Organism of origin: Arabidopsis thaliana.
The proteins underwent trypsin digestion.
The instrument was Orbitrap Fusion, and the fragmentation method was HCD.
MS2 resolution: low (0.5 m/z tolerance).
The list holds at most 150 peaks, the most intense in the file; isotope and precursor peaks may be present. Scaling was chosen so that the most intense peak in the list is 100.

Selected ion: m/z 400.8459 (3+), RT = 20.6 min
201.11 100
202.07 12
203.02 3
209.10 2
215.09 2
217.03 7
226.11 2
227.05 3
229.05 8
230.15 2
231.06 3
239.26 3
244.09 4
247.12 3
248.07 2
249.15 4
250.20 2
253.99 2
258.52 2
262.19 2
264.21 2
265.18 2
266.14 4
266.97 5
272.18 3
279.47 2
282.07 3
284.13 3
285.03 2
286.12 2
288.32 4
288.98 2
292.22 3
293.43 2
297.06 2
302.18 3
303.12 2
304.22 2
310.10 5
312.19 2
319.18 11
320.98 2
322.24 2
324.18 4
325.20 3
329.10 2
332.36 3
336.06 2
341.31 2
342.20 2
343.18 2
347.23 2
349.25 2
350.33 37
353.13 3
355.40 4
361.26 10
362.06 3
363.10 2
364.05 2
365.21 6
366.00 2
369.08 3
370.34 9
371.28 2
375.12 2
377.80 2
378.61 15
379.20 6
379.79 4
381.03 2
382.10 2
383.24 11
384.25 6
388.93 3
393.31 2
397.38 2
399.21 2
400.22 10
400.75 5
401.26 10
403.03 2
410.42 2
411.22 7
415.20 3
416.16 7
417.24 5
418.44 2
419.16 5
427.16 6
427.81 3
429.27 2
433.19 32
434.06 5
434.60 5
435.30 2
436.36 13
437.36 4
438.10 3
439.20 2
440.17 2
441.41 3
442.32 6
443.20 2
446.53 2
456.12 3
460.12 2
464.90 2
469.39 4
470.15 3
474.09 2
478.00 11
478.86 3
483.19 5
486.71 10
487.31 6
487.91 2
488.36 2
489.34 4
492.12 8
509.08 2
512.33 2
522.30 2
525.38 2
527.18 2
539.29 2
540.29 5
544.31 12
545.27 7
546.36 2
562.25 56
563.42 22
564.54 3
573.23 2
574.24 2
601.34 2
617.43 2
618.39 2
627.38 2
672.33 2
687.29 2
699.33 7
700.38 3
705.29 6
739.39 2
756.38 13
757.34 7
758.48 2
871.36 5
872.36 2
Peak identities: 262.19: y2, 319.18: y3, 433.19: y4, 562.25: y5, 699.33: y6, 350.33: y6 2+, 756.38: y7, 378.61: y7 2+, 871.36: y8, 436.36: y8 2+, 486.71: y9 2+, 229.05: b2, 201.11: a2, 434.06: y4 13C, 563.42: y5 13C, 700.38: y6 13C, 757.34: y7 13C, 872.36: y8 13C
Possible identities:
#1 DLTDGHENGSR | confident, 99%
Modified residues: none | Molecular formula: C46H73N17O21 | Monoisotopic mass: 1199.5167 Da | Intensity explained: 43% | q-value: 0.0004 | Protein: At1g80930/F23A5_23 (At1g80930, Q9SAG7) | Position in protein: 247-257 | Protein's organism: Arabidopsis thaliana | Neutral mass: 1199.516 Da